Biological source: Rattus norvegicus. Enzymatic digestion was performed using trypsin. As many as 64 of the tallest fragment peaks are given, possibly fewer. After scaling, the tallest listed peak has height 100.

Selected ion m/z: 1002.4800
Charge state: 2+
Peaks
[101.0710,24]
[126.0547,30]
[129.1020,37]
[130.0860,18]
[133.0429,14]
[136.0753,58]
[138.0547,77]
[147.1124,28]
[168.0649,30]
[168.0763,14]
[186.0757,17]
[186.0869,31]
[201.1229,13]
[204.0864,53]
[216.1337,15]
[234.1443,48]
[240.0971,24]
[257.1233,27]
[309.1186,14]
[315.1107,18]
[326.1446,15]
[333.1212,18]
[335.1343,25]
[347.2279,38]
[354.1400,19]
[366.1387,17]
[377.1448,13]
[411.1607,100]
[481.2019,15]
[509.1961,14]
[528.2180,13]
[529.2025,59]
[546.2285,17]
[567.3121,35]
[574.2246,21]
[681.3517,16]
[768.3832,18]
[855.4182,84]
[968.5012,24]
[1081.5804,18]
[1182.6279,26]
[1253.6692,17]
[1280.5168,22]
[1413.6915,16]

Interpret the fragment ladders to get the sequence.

Precursor m/z 1002.4800 at 2+ works out to 2002.945 Da neutral mass.

y ladder from the C-terminus, baseline water + proton = 19.018:
y1 147.1124: +128.0946 = K
y2 234.1443: +87.0319 = S
y3 347.2279: +113.0836 = L/I
y5 567.3121: +220.0842 = perhaps G + Y (order unknown)
y6 681.3517: +114.0396 = N
y7 768.3832: +87.0315 = S
y8 855.4182: +87.0350 = S
y9 968.5012: +113.0830 = L/I
y10 1081.5804: +113.0792 = L/I
y11 1182.6279: +101.0475 = T
y12 1253.6692: +71.0413 = A
y13 1413.6915: +160.0223 = C(+57.02)
From the last y ion up to MH+: 590.26 = a gap, not read here

From a start of one proton (1.007), the b ions read from the N-terminal end:
b2 186.0869: +185.0796 = perhaps A + N, or G + Q (order unknown)
b3 257.1233: +71.0364 = A

Across the two ladders, b 257.1233 to the complement of y 1413.6915: 334.15 = a gap, not read here

Sequence with mass gaps: <gap 185.0796>A<gap 334.15>C[Carbamidomethyl]ATLLSSN<gap 220.0842>LSK. Any L could be I.

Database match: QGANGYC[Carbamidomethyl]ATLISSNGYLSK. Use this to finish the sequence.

Gap 185.0796 -> QG (185.080)
Gap 334.15 -> NGY (334.128)
Gap 220.0842 -> GY (220.085)
Its calculated mass is 2002.942 Da, and the precursor gives 2002.945.

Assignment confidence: confident, 99%
Explained peaks:
* 411.1607 = b5-NH3
* 855.4182 = y8
* 136.0753 = imm Y
* 234.1443 = y2
* 347.2279 = y3
* 129.1020 = y1-H2O
* 567.3121 = y5
* 186.0869 = b2
* 147.1124 = y1
* 257.1233 = b3
* 1182.6279 = y11
* 335.1343 = int(NGY)
* 240.0971 = b3-NH3
* 968.5012 = y9
* 101.0710 = a1
* 574.2246 = b6-NH3
* 354.1400 = b4-NH3
* 1081.5804 = y10
* 130.0860 = y1-NH3
* 333.1212 = int(C[Carbamidomethyl]AT)
* 315.1107 = int(C[Carbamidomethyl]AT-H2O)
* 768.3832 = y7
* 1253.6692 = y12
* 681.3517 = y6
* 1413.6915 = y13
* 216.1337 = y2-H2O
* 133.0429 = imm C(cam)
* 168.0763 = b2-H2O
* 201.1229 = int(IS)